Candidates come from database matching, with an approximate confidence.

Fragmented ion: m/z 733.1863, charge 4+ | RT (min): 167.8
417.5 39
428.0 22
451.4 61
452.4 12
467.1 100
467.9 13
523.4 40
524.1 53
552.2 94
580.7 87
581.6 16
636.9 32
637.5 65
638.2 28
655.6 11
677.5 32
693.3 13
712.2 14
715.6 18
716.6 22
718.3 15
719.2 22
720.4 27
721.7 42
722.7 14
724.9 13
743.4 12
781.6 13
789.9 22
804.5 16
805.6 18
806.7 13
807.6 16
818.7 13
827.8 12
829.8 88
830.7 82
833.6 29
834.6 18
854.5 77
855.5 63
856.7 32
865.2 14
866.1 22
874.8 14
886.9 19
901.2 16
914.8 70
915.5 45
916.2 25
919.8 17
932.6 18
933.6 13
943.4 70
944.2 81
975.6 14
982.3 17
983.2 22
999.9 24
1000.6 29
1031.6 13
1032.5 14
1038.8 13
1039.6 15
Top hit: [+304.2071]-SGLTGLVIGGLYPVFLAIPVNGGLAAR (fairly high)
Modifications: a TMTpro tag on the N-terminus
Calculated mass: 2928.7125 Da
Backbone bonds with an ion: 8 of 26
From protein: Transmembrane protein 126A (TMEM126A, Q9H061)
Stretches of unproven order: S1-G5, G10-L11, Y12-A17, P19-R27
Interpreted peaks:
417.5 39 unknown
428.0 22 unknown
451.4 61 unknown
452.4 12 unknown
467.1 100 unknown
467.9 13 unknown
523.4 40 unknown
524.1 53 unknown
552.2 94 unknown
580.7 87 unknown
581.6 16 unknown
636.9 32 unknown
637.5 65 unknown
638.2 28 unknown
655.6 11 unknown
677.5 32 unknown
693.3 13 unknown
712.2 14 unknown
715.6 18 unknown
716.6 22 unknown
718.3 15 unknown
719.2 22 unknown
720.4 27 b_5
721.7 42 unknown
722.7 14 unknown
724.9 13 unknown
743.4 12 unknown
781.6 13 unknown
789.9 22 unknown
804.5 16 unknown
805.6 18 unknown
806.7 13 unknown
807.6 16 unknown
818.7 13 unknown
827.8 12 unknown
829.8 88 y_16++
830.7 82 unknown
833.6 29 b_6
834.6 18 b_6 13C
854.5 77 y_9
855.5 63 unknown
856.7 32 unknown
865.2 14 unknown
866.1 22 unknown
874.8 14 unknown
886.9 19 unknown
901.2 16 unknown
914.8 70 y_18++
915.5 45 unknown
916.2 25 unknown
919.8 17 unknown
932.6 18 b_7
933.6 13 b_7 13C
943.4 70 y_19++
944.2 81 unknown
975.6 14 unknown
982.3 17 b_17++
983.2 22 unknown
999.9 24 y_20++
1000.6 29 unknown
1031.6 13 unknown
1032.5 14 unknown
1038.8 13 b_18++ or y_11
1039.6 15 unknown

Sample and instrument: Sample origin: Homo sapiens. Experimental condition: strain: HEK293T; material: cultured cells; extract: AHA-labelled newly synthesized proteins, streptavidin enrichment. Cleaved with trypsin. Data were collected with CID fragmentation on Orbitrap Fusion Lumos. Fragment tolerance: 0.5 m/z.